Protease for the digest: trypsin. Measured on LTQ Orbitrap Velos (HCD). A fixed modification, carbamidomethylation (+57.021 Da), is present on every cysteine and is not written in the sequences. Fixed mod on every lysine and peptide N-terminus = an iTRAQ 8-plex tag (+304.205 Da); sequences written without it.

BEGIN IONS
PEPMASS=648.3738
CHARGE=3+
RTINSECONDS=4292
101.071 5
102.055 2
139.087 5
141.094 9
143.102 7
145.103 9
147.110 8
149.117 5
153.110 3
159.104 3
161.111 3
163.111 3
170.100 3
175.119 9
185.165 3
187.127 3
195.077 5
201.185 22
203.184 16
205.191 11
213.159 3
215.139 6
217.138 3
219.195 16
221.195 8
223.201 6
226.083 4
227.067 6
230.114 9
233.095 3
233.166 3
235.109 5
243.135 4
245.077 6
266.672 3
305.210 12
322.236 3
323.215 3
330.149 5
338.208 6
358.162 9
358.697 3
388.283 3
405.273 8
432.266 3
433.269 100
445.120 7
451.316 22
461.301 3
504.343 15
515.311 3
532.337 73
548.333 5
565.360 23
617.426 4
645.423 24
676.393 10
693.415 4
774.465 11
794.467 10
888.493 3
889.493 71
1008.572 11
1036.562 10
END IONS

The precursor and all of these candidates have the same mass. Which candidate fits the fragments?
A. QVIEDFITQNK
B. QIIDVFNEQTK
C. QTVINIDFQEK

A.

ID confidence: secure, 99%
Peak labels: 101.071 [imm(Q)] | 102.055 [imm(E)] | 185.165 [internal VI-CO] | 213.159 [internal VI] | 215.139 [internal IT] | 227.067 [internal ED-H2O] | 230.114 [internal TQ] | 243.135 [internal IE] | 245.077 [internal ED] | 305.210 [intact tag] | 358.162 [internal IED] | 405.273 [a1] | 433.269 [b1] | 451.316 [y1] | 504.343 [a2] | 515.311 [b2-NH3] | 532.337 [b2] | 548.333 [y2-NH3] | 565.360 [y2] | 617.426 [a3] | 645.423 [b3] | 676.393 [y3-NH3] | 693.415 [y3] | 774.465 [b4] | 794.467 [y4] | 889.493 [b5] | 1008.572 [a6] | 1036.562 [b6]